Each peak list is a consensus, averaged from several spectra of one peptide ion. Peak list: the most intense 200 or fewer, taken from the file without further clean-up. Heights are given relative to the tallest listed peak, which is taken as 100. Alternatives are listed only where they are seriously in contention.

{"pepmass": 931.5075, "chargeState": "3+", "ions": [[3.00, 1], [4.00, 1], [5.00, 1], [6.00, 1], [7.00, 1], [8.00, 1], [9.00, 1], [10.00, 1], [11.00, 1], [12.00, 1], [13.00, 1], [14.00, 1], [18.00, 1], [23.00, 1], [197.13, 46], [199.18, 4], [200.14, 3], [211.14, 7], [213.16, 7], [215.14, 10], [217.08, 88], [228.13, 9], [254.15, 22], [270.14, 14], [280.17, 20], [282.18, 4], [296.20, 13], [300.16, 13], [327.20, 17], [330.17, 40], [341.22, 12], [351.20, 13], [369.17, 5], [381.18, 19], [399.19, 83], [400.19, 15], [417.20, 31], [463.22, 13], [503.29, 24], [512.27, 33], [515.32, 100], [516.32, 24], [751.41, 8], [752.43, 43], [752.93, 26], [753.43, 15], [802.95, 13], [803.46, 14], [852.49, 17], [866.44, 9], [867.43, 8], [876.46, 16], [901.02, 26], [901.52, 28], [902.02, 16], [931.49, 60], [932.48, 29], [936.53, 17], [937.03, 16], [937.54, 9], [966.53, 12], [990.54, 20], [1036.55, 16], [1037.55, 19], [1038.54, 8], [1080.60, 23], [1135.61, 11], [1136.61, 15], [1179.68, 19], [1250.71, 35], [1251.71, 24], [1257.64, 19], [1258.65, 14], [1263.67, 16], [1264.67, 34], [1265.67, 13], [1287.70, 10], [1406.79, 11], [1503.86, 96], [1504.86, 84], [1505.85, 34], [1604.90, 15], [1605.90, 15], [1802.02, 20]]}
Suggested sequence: SELSLYDIAPVTPGVAVDLSHIPTAVK (firm, 99%)
Molecular formula: C127H206N30O40; Share of listed intensity explained: 70%; Bond coverage: 13 of 26; Order taken from the database: S1-E2, L5-I8, P10-V11, G14-V15, D18-L19, S20-I22, P23-K27
What each peak is:
| m/z | ion |
|---|---|
| 515.32 | y5 |
| 1503.86 | y15 |
| 217.08 | b2 |
| 1504.86 | y15+i |
| 399.19 | b4-H2O |
| 197.13 | int(PV) |
| 752.43 | y15^2 |
| 330.17 | b3 |
| 1250.71 | y12 |
| 1505.85 | y15+2i |
| 512.27 | b5-H2O |
| 417.20 | b4 |
| 901.52 | y18^2+i |
| 752.93 | y15^2+i |
| 901.02 | y18^2 |
| 516.32 | y5+i |
| 1251.71 | y12+i |
| 1080.60 | y10 |
| 254.15 | int(PGV) |
| 1179.68 | y11 |
| 852.49 | y8 |
| 936.53 | y19^2 |
| 327.20 | int(GVAV) |
| 937.03 | y19^2+i |
| 902.02 | y18^2+2i |
| 753.43 | y15^2+2i |
| 1605.90 | y16+i |
| 1604.90 | y16 |
| 400.19 | b4-H2O+i |
| 803.46 | y16^2+i |
| 270.14 | int(PTA) |
| 300.16 | int(DIA) |
| 802.95 | y16^2 |
| 463.22 | int(YDIA) |
| 1406.79 | y14 |
| 228.13 | int(GVA) |
| 937.54 | y19^2+2i |
| 211.14 | int(IP) |
| 282.18 | int(IAP) |

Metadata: Species: Escherichia coli. The fragmentation method was HCD.